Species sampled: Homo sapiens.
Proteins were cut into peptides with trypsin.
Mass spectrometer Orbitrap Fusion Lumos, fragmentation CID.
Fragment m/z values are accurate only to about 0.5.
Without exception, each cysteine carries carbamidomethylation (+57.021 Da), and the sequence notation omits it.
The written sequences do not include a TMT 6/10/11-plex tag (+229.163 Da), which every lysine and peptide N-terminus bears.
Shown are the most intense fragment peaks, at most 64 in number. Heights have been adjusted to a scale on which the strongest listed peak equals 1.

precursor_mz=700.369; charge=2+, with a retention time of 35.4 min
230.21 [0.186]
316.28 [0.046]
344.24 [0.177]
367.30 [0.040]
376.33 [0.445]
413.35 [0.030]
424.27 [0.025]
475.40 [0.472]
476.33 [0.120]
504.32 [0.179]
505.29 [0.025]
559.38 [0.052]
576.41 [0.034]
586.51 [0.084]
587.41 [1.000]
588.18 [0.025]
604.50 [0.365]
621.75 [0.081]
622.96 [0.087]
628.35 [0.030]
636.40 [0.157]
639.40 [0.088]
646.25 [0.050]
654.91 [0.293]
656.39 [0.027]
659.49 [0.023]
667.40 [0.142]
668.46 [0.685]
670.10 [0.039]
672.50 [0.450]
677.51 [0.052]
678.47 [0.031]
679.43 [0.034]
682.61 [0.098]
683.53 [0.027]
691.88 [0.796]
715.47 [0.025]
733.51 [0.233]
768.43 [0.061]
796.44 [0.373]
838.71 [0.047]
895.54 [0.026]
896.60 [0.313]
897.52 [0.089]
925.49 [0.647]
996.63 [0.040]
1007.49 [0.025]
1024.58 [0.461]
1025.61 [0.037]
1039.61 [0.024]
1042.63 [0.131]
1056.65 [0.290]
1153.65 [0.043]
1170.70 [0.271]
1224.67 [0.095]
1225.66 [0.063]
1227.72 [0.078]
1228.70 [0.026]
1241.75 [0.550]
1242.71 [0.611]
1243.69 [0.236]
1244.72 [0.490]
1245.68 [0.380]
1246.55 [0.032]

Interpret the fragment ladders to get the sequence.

Precursor m/z 700.369, charge 2+, neutral mass 1398.723 Da.

The y ions, taken from the C-terminus, build up from water plus a proton (19.018):
y1 376.33: +357.31 = K(+229.16)
y2 475.40: +99.07 = V
y3 604.50: +129.10 = E
y4 733.51: +129.01 = E
y5 896.60: +163.09 = Y
y6 1056.65: +160.05 = C(+57.02)
Interval from the last y ion to the full peptide (MH+): 343.08 = N with the terminal +229.16

With a proton (1.007) as the starting point, the b ladder from the N-terminus reads:
b1 344.24: +343.23 = N with the terminal +229.16
b2 504.32: +160.08 = C(+57.02)
b3 667.40: +163.08 = Y
b4 796.44: +129.04 = E
b5 925.49: +129.05 = E
b6 1024.58: +99.09 = V
MH+ minus water minus the last b ion: 357.14 = K(+229.16)

The matching sequence is NCYEEVK, which has a calculated mass of 1398.722 Da.

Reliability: very strong
Peak identities: 316.28 [a(1)]; 344.24 [b(1)]; 367.30 [y(4)++]; 376.33 [y(1)]; 475.40 [y(2)]; 504.32 [b(2)]; 505.29 [b(2) iso1]; 586.51 [y(3)-H2O]; 587.41 [y(3)-NH3]; 604.50 [y(3)]; 639.40 [a(3)]; 667.40 [b(3)]; 715.47 [y(4)-H2O]; 733.51 [y(4)]; 768.43 [a(4)]; 796.44 [b(4)]; 896.60 [y(5)]; 897.52 [y(5) iso1]; 925.49 [b(5)]; 996.63 [a(6)]; 1007.49 [b(6)-NH3]; 1024.58 [b(6)]; 1025.61 [b(6) iso1]; 1039.61 [y(6)-NH3]; 1056.65 [y(6)]